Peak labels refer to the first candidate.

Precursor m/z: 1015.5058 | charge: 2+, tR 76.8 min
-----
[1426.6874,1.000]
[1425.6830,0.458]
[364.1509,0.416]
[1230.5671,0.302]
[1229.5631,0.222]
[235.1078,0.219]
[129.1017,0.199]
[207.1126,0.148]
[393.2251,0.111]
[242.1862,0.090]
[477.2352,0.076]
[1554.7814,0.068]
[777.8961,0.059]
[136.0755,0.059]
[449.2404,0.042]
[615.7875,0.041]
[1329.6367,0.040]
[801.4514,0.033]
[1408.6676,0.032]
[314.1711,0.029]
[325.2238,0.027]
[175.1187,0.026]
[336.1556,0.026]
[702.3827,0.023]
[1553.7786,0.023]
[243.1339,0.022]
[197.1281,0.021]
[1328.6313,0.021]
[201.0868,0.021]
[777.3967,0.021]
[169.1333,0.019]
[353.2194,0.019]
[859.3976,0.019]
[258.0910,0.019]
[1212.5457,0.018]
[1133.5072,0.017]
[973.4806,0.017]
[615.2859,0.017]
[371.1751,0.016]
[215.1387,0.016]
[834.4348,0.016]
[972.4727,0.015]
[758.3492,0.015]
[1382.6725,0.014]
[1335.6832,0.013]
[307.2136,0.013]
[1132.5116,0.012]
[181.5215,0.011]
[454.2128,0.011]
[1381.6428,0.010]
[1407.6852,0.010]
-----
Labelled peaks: y1 +R at 175.1187 | y3 +AF at 393.2251 | y6 +YSD at 758.3492 | y7 +T at 859.3976 | y8 +L at 972.4727 | y9 +C(cam) at 1132.5116 | y10 +P at 1229.5631 | y10^2+ at 615.2859 | y11 +V at 1328.6313 | y12 +P at 1425.6830 | y13 +K at 1553.7786 | y13^2+ at 777.3967 | b2 +YA at 235.1078 | b3 +E at 364.1509 | b4 +L at 477.2352 | b6 +KP at 702.3827 | b7 +V at 801.4514 | y10-NH3 at 1212.5457 | y12-H2O at 1407.6852 | y12-NH3 at 1408.6676 | a2 at 207.1126 | a3 at 336.1556 | a4 at 449.2404 | internal PV-CO at 169.1333 | internal PV at 197.1281 | internal AE at 201.0868 | internal LT at 215.1387 | internal LK at 242.1862 | internal EL at 243.1339 | internal PC(cam) at 258.0910 | internal AEL at 314.1711 | internal KPV at 325.2238 | internal PC(cam)L at 371.1751 | internal PVPC(cam) at 454.2128 | imm. Y at 136.0755 | y8 isotope at 973.4806 | y9 isotope at 1133.5072 | y10 isotope at 1230.5671
Plausible peptides:
1. YAELKPVPC(cam)LTYSDAFR (99%)
Mods: carbamidomethylation on C9
Monoisotopic mass: 2028.9979 Da
Error: -0.4 ppm
Bond coverage: 12 of 16
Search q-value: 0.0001

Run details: This one is from Lathyrus oleraceus. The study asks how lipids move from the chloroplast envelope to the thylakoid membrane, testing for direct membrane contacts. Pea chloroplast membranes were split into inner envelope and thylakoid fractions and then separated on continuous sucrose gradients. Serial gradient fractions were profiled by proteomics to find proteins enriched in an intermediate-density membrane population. The proteins had been digested by trypsin. Note that the instrument was Orbitrap Eclipse.